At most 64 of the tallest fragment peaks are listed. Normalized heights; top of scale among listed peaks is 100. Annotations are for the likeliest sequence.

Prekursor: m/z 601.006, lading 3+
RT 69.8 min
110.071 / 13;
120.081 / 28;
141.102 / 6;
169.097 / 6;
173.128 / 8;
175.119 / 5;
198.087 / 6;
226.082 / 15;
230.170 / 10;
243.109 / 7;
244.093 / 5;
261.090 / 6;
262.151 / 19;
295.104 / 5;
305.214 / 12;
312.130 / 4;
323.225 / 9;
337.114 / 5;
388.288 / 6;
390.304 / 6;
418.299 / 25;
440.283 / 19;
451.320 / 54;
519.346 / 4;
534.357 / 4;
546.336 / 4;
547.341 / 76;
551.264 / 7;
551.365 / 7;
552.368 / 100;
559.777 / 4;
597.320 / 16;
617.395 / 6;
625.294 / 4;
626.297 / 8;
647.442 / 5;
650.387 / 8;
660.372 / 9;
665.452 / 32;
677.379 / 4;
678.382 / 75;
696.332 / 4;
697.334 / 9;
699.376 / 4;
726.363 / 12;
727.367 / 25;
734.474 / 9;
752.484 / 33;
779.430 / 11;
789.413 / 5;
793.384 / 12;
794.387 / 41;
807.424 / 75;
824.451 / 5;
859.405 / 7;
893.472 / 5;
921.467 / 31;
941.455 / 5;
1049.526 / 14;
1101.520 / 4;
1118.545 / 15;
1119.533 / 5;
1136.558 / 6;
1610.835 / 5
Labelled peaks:
- 451.320: y1+ +K(+304.21)
- 552.368: y2+ +T
- 665.452: y3+ +L
- 752.484: y4+ +S
- 418.299: b1+ +(+304.21)-L
- 547.341: b2+ +E
- 678.382: b3+ +M
- 807.424: b4+ +E
- 921.467: b5+ +N
- 1049.526: b6+ +Q
- 1136.558: b7+ +S
- 534.357: y2-H2O+
- 647.442: y3-H2O+
- 734.474: y4-H2O+
- 660.372: b3-H2O+
- 789.413: b4-H2O+
- 1118.545: b7-H2O+
- 1119.533: b7-NH3+
- 390.304: a1+
- 519.346: a2+
- 650.387: a3+
- 779.430: a4+
- 893.472: a5+
- 226.082: int. EN-H2O
- 243.109: int. NQ
- 244.093: int. EN
- 261.090: int. EM
- 305.214: tag ion
Best hit: (+304.21)-LEMENQSLTK(+304.21), firm, 99%
PTMs: a TMTpro tag on the N-terminus and a TMTpro tag on K10
Molecular formula: C65[13C]14H135N15[15N]4O25S
Theoretical neutral mass: 1799.9948 Da
Intensity explained: 66%
Source protein: Coiled coil domain containing 88A (Ccdc88a, A0ABK0LW68)
Residues: 465-474
Protein's organism: Rattus norvegicus
Another precursor seems to contribute: (+304.21)-YEEMFPAFTDSR, 3+, precursor 599.62. Ions: y1+ 175.119, y2+ 262.151, b2+ 597.320, y5+ 625.294, y6+ 696.332, b3+ 726.363, y7+ 793.384, b6+ 1101.520

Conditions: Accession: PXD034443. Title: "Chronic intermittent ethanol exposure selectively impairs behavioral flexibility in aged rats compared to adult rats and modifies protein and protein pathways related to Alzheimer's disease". The sample was taken from Rattus norvegicus. Conditions of this sample: material: hippocampus; time: young adult (8 weeks old at start); tmt mix: ethanol gavage and water gavage rats; fraction: 1. Protease used: trypsin. The mass spectrometer was Q Exactive HF.